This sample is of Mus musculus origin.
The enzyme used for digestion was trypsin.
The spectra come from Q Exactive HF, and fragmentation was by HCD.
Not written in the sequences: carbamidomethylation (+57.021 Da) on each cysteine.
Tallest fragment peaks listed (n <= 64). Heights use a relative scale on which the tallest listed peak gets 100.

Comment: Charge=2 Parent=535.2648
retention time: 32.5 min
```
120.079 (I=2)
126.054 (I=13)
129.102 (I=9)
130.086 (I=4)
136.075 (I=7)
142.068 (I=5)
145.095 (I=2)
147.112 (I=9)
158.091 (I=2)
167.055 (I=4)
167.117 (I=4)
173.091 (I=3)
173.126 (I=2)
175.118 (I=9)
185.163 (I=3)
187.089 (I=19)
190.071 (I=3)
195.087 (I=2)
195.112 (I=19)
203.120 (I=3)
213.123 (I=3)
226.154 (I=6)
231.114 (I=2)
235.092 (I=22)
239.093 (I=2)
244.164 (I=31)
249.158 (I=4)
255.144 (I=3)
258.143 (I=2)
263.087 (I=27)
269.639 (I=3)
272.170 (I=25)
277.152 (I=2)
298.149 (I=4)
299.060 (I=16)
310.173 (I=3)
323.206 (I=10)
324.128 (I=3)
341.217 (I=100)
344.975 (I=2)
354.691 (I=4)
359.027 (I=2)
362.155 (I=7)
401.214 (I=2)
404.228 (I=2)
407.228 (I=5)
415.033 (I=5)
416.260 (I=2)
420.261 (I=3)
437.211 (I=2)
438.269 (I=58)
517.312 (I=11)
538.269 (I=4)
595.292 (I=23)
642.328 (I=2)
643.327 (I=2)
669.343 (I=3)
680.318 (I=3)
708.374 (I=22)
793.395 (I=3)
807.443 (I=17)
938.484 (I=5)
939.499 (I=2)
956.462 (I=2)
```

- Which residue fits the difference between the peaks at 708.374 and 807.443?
  Spacing 99.069 -> valine (V), residue mass 99.068.

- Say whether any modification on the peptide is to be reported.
  No, none to report.

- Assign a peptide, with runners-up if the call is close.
  MMVLGHEPR
ID confidence: 99%

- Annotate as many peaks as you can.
  158.09: y1-NH3, 175.12: y1, 235.09: a2, 255.14: y2-NH3, 263.09: b2, 269.64: y4++, 272.17: y2, 298.15: y5++, 324.13: int. GHE, 354.69: y6++, 362.16: b3, 401.21: y3, 404.23: y7++, 437.21: int. LGHE, 538.27: y4, 595.29: y5, 708.37: y6, 807.44: y7, 938.48: y8

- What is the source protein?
  26S proteasome non-ATPase regulatory subunit 14 (Psmd14, O35593), residues 167 to 175.